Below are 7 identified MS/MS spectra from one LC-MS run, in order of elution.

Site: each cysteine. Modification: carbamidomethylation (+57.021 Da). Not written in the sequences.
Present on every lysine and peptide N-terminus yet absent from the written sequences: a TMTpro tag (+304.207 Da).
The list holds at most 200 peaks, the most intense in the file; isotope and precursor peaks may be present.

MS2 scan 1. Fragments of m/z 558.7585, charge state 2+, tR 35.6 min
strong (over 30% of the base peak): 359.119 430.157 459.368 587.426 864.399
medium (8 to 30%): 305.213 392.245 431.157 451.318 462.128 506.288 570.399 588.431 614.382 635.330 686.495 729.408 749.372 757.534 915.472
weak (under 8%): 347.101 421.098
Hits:
- SNENDFS, probability 98%
Mods: only the fixed ones
Calculated mass: 1115.5056 Da
Share of listed intensity explained: 41%
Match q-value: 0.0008
From protein: THUMP domain-containing protein 1 (THUMPD1, Q9NXG2)
Precursor neutral mass: 1115.502 Da
Order not fixed by the main ion series: F6-S7
Peak annotations: b1 at 392.245; b2 at 506.288; b3 at 635.330; b4 at 749.372; b5 at 864.399; internal END at 359.119; tag ion at 305.213

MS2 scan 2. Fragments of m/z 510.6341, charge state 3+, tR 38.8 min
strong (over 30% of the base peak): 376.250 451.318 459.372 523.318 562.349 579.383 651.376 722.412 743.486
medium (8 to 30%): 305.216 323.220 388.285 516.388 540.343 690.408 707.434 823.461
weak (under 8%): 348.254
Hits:
- AFQATQQK, probability 99%
Mods: only the fixed ones
Calculated mass: 1528.8859 Da
Share of listed intensity explained: 66%
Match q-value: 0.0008
From protein: Histone-lysine N-methyltransferase SETD7 (SETD7, Q8WTS6)
Precursor neutral mass: 1528.880 Da
Order not fixed by the main ion series: none
Peak annotations: y1 at 451.318; y3 at 707.434; b1 at 376.250; b2 at 523.318; b3 at 651.376; b4 at 722.412; b5 at 823.461; y2-NH3 at 562.349; y3-NH3 at 690.408; a1 at 348.254

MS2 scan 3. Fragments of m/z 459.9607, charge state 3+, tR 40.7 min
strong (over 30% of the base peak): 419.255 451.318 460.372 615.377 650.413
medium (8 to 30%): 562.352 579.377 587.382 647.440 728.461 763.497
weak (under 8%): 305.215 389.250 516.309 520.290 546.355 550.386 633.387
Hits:
- NPVIAQK, probability 99%
Mods: only the fixed ones
Calculated mass: 1376.8637 Da
Share of listed intensity explained: 77%
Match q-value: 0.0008
From protein: Stress-induced-phosphoprotein 1 (STIP1, P31948)
Precursor neutral mass: 1376.860 Da
Order not fixed by the main ion series: none
Peak annotations: y1 at 451.318; y2 at 579.377; y3 at 650.413; y4 at 763.497; b1 at 419.255; b2 at 516.309; b3 at 615.377; b4 at 728.461; y2-NH3 at 562.352; y3-NH3 at 633.387; a3 at 587.382; tag ion at 305.215

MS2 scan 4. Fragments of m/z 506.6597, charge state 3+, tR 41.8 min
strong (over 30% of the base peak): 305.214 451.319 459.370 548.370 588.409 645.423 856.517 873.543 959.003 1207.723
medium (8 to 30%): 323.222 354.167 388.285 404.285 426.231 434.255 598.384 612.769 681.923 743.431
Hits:
- ERLGLPPK, probability 99%
Mods: only the fixed ones
Calculated mass: 1516.9586 Da
Share of listed intensity explained: 49%
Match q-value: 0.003
From protein: Eukaryotic translation initiation factor 4E (EIF4E, P06730)
Precursor neutral mass: 1516.957 Da
Order not fixed by the main ion series: R2-L5
Peak annotations: y1 at 451.319; y2 at 548.370; y3 at 645.423; b1 at 434.255; b5 at 873.543; b4-NH3 at 743.431; b5-NH3 at 856.517; tag ion at 305.214

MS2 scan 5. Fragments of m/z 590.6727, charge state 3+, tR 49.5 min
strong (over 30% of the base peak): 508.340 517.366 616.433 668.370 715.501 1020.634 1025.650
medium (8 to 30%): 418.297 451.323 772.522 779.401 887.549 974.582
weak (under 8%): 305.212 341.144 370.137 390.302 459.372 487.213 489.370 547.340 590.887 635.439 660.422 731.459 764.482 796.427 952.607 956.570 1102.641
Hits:
- IVVVGDSQCGK, probability 99%
Mods: only the fixed ones
Calculated mass: 1769.0003 Da
Share of listed intensity explained: 78%
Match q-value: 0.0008
From protein: Rho-related GTP-binding protein RhoE (RND3, P61587)
Precursor neutral mass: 1768.996 Da
Order not fixed by the main ion series: none
Peak annotations: y1 at 451.323; y2 at 508.340; y3 at 668.370; y4 at 796.427; b1 at 418.297; b2 at 517.366; b3 at 616.433; b4 at 715.501; b5 at 772.522; b6 at 887.549; b7 at 974.582; b8 at 1102.641; y4-NH3 at 779.401; b7-H2O at 956.570; a1 at 390.302; a2 at 489.370; tag ion at 305.212

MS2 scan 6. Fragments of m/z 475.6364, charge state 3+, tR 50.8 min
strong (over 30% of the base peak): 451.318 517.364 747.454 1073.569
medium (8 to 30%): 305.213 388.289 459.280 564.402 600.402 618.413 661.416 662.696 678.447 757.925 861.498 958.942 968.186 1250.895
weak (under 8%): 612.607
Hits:
- LVTENLK, probability 99%
Mods: only the fixed ones
Calculated mass: 1423.8896 Da
Share of listed intensity explained: 66%
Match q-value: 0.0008
From protein: Anoctamin-10 (ANO10, Q9NW15)
Precursor neutral mass: 1423.887 Da
Order not fixed by the main ion series: L1-V2
Peak annotations: y1 at 451.318; y2 at 564.402; y3 at 678.447; b2 at 517.364; b3 at 618.413; b4 at 747.454; b5 at 861.498; y3-NH3 at 661.416; b3-H2O at 600.402; tag ion at 305.213

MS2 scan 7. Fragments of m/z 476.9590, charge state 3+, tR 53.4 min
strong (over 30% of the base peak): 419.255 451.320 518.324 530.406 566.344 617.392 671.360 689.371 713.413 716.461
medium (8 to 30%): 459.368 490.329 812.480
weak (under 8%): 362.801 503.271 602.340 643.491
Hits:
- NVVVFDK, probability 99%
Mods: only the fixed ones
Calculated mass: 1427.8633 Da
Share of listed intensity explained: 75%
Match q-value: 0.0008
Precursor neutral mass: 1427.855 Da
Order not fixed by the main ion series: none
Peak annotations: y1 at 451.320; y2 at 566.344; y3 at 713.413; y4 at 812.480; b1 at 419.255; b2 at 518.324; b3 at 617.392; b4 at 716.461; a2 at 490.329

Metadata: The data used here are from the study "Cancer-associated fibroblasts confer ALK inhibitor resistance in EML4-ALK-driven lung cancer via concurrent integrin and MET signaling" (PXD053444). The material is from Homo sapiens. Urea lysis, reduction/alkylation, Lys-C digestion, TMTpro 16-plex labelling, pooling, high-pH reversed-phase fractionation into 24 concatenated fractions; nanoLC C18 120-min gradient, Q Exactive HF-X, top-20 DDA. Sample details: run type: fraction series; extract: whole proteome (no phospho-enrichment); tmt channels: vehicle (DMSO) or ALK inhibitor (AL1), monoculture or coculture with fibroblasts, 4 replicates each; fraction: 19.